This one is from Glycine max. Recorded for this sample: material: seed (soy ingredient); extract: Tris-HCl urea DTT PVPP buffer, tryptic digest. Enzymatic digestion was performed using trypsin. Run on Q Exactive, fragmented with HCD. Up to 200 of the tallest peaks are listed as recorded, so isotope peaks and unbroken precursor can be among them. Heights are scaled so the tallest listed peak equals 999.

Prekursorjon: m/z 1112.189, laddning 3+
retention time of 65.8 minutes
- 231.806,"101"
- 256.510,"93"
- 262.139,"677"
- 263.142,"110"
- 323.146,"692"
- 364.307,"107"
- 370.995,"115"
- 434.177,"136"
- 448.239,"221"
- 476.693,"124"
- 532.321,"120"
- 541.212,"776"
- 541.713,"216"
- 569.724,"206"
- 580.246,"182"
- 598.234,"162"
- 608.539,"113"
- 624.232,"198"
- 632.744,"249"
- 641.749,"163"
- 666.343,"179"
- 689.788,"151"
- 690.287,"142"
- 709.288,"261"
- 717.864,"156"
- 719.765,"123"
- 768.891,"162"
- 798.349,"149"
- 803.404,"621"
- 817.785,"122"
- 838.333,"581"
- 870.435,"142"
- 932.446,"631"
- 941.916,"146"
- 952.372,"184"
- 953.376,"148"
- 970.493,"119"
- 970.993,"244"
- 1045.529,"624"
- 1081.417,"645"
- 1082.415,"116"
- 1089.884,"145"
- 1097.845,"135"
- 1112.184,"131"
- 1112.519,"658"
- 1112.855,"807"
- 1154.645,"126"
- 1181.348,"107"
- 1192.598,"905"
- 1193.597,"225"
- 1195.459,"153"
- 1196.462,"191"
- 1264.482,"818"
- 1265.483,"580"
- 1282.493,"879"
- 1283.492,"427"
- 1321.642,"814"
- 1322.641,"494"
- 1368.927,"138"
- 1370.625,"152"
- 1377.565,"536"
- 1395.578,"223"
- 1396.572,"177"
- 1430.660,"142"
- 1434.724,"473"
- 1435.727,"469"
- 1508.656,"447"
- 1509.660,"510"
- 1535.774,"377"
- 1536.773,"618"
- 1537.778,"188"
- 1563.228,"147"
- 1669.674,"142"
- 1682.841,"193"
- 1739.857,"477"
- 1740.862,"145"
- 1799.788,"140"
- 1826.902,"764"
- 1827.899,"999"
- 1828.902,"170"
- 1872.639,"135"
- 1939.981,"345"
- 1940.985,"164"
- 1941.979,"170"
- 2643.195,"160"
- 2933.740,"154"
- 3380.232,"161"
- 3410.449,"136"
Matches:
#1 H[+57.0215]QQEEENEGGSILSGFTLEFLEHAFSVDK | 65%
Explained peaks:
mz,ion
262.139,y2
448.239,y4
666.343,y6
803.404,y7
932.446,y8
1045.529,y9
1192.598,y10
1321.642,y11
1434.724,y12
717.864,y12^2+
1535.774,y13
1682.841,y14
1739.857,y15
870.435,y15^2+
1826.902,y16
1939.981,y17
970.493,y17^2+
323.146,b2
580.246,b4
709.288,b5
838.333,b6
952.372,b7
476.693,b7^2+
1081.417,b8
541.212,b8^2+
569.724,b9^2+
1195.459,b10
598.234,b10^2+
1282.493,b11
641.749,b11^2+
1395.578,b12
1508.656,b13
798.349,b14^2+
1799.788,b16
1370.625,b24^2+
434.177,b3-17
1264.482,b11-18
632.744,b11-18^2+
1377.565,b12-18
941.916,b17-18^2+
1112.184,prec^3+
263.142,y2 iso1
541.713,b8^2+ iso1
953.376,b7 iso1
970.993,y17^2+ iso1
1082.415,b8 iso1
1193.597,y10 iso1
1196.462,b10 iso1
1265.483,b11-18 iso1
1283.492,b11 iso1
1322.641,y11 iso1
1396.572,b12 iso1
1435.727,y12 iso1
1509.660,b13 iso1
1536.773,y13 iso1
1537.778,y13 iso2
1740.862,y15 iso1
1827.899,y16 iso1
1828.902,y16 iso2
1940.985,y17 iso1
1941.979,y17 iso2